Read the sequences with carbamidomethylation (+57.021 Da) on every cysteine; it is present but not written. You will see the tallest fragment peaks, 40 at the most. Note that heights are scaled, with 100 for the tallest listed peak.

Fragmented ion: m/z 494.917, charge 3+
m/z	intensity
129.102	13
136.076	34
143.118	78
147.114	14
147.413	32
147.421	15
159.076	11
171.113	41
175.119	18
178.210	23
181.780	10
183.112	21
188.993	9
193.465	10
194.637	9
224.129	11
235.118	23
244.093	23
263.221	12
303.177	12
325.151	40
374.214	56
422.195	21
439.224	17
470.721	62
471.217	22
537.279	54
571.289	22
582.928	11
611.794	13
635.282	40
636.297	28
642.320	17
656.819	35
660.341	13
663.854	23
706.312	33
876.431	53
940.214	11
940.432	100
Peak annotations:
mz,ion
143.118,a2
171.113,b2
175.119,y1
422.195,y7++
470.721,y8++
635.282,y5
642.320,y6-CH4SO
656.819,y12++
706.312,y6
876.431,y8-CH4SO
940.432,y8
Likeliest peptide: VASALTPHAPSM[Oxidation]ER (confidence 0.90)
Mods: oxidation on M12; Chemical formula: C62H103N19O21S; Bonds covered: 6 of 13; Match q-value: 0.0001; Neutral mass: 1481.729 Da; Order not shown by the fragments: V1-A2, S3-T6, P10-E13

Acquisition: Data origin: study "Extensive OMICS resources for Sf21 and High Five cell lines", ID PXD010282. Species listed for the study: Spodoptera frugiperda and Trichoplusia ni. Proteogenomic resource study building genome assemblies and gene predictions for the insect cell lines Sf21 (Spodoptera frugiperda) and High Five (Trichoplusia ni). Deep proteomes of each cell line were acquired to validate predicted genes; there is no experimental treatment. Sample conditions: strain: High Five; material: cells; extract: tryptic peptides, high pH reversed-phase prefractionated; method: MaxQuant Andromeda peak list, HCD FTMS. Peptides were produced with trypsin as the protease. Charge deconvolution was applied to those fragments whose charge was readable.